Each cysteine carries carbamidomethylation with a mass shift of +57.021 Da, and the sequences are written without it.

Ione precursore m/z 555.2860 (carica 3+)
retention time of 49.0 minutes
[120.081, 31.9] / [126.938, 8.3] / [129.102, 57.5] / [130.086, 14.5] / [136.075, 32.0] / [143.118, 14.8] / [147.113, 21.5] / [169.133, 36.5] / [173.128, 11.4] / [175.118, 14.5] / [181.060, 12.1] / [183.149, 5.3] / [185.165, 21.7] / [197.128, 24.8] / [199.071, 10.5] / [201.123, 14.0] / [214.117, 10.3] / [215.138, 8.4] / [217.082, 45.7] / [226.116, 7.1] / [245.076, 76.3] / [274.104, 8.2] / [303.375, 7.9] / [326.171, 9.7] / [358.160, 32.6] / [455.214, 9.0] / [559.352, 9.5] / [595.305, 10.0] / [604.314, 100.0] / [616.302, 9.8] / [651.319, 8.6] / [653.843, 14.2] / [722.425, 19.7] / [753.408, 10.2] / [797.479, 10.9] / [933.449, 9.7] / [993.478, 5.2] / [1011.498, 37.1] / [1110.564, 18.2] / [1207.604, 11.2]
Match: DELVPVEEVDKYTK - 0.99
Modified residues: none
Formula: C74H118N16O27
Calculated mass: 1662.8352 Da
Precursor mass error: +0.6 ppm
Explained intensity: 68%
Bond coverage: 7 of 13
Measured neutral mass: 1662.836 Da
Order taken from the database: D1-E2, V9-T13
Peak annotations: 129.10 [y1-H2O], 130.09 [y1-NH3], 136.08 [Imm-Y], 147.11 [y1], 169.13 [int. VP-CO], 197.13 [int. VP], 217.08 [a2], 245.08 [b2], 326.17 [int. PVE], 358.16 [b3], 455.21 [int. PVEE], 595.31 [y10-H2O^2], 604.31 [y10^2], 653.84 [y11^2], 753.41 [y6], 993.48 [y8-H2O], 1011.50 [y8], 1110.56 [y9]

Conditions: The proteins underwent trypsin digestion. Fragment ions were generated by HCD.